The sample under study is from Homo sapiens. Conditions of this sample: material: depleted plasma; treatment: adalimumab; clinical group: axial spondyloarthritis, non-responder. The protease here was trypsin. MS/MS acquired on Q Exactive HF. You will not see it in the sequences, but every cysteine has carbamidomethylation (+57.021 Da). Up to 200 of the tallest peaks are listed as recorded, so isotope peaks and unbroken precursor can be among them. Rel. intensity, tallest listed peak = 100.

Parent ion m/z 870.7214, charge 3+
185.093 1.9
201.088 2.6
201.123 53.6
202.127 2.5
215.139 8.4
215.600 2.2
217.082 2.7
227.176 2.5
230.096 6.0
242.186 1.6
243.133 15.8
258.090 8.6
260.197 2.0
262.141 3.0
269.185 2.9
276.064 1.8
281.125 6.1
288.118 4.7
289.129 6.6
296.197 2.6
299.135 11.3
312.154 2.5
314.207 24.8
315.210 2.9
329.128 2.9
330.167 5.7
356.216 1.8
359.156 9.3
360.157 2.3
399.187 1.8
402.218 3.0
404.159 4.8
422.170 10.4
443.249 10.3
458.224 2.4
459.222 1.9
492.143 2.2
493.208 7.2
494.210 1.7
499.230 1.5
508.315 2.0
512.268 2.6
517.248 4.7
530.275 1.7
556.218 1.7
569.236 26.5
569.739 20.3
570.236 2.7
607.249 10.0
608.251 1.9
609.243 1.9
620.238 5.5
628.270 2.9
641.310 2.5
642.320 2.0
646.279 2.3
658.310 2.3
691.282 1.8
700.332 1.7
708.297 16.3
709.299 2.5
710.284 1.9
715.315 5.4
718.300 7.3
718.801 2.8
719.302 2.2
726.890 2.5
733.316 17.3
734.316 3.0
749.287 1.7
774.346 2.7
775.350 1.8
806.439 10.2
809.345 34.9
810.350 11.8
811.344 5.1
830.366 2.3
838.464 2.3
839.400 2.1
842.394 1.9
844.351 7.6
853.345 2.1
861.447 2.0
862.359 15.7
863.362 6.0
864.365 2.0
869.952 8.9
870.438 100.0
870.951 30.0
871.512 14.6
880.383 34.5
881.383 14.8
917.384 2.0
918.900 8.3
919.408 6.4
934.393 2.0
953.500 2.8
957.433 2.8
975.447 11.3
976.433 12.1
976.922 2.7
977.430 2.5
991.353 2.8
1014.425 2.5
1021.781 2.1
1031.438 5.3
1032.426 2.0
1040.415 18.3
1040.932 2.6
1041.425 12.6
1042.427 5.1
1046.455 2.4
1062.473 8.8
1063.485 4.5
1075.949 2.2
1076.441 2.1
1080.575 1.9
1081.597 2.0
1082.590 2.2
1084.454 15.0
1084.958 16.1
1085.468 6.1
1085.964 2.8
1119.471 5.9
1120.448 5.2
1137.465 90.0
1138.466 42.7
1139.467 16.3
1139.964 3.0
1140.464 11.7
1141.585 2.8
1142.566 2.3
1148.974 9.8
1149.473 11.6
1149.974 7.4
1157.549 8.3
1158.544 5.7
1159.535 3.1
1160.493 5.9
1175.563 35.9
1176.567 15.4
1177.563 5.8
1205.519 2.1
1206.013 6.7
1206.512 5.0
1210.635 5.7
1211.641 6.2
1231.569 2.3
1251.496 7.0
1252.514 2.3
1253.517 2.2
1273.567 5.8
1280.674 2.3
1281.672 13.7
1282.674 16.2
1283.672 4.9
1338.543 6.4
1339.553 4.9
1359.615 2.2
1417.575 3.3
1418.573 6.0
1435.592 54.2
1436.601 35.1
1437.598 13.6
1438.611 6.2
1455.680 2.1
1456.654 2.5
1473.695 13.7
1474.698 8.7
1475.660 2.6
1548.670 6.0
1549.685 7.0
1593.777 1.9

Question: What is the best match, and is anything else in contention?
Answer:
* SLLESEDCKLPSNPCATTNACDK, 99%

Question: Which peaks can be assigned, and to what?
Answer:
mz,ion
1137.465,y10
1435.592,y13
201.123,b2
1138.466,y10 M+1
1175.563,b10
1436.601,y13 M+1
809.345,y7
880.383,y8
569.236,y10++
314.207,b3
569.739,y10++ M+1
1040.415,y9
708.297,y6
1139.467,y10 M+2
1084.958,y19++ M+1
243.133,internal-LE
1176.567,b10 M+1
1084.454,y19++
881.383,y8 M+1
1473.695,b13
1437.598,y13 M+2
1041.425,y9 M+1
810.350,y7 M+1
1140.464,y10 M+3
1149.473,y20++ M+1
299.135,internal-PSN
422.170,y3
443.249,b4
607.249,y5
1148.974,y20++
1062.473,b9
1474.698,b13 M+1
258.090,internal-PC
215.139,internal-LE-CO
1157.549,b10-H2O
918.900,y16++
1149.974,y20++ M+2
718.300,y13++
493.208,y4
1251.496,y11
1549.685,y14 M+1
919.408,y16++ M+1
1338.543,y12
1438.611,y13 M+3
1085.468,y19++ M+2
281.125,internal-PSN-H2O
1548.670,y14
1418.573,y13-NH3
230.096,internal-PC-CO
1177.563,b10 M+2
330.167,internal-LES
1158.544,b10-H2O M+1
1120.448,y10-NH3
1042.427,y9 M+2
1339.553,y12 M+1
404.159,y3-H2O
1063.485,b9 M+1
1417.575,y13-H2O
402.218,internal-CKL
262.141,y2
329.128,internal-PCA
315.210,b3 M+1
1085.964,y19++ M+3
718.801,y13++ M+1
570.236,y10++ M+2
774.346,b7
217.082,internal-ES
296.197,b3-H2O
1040.932,y18++
512.268,b5-H2O
202.127,b2 M+1
312.154,internal-LES-H2O
709.299,y6 M+1
227.176,internal-LL
1456.654,b13-NH3
641.310,b6-H2O
719.302,y13++ M+2
1075.949,y19-NH3++
1205.519,y21++
1455.680,b13-H2O
1032.426,y18-NH3++
608.251,y5 M+1
185.093,internal-PS
276.064,internal-DC
356.216,internal-LLE
775.350,b7 M+1
494.210,y4 M+1
556.218,internal-PSNPC
530.275,b5
242.186,internal-KL
Another precursor seems to contribute: TGEAVAEKDSEITFIK (2+, m/z 869.45): y2 260.197, b3 288.118, b4 359.156, b5 458.224, y4 508.315, y11 1280.674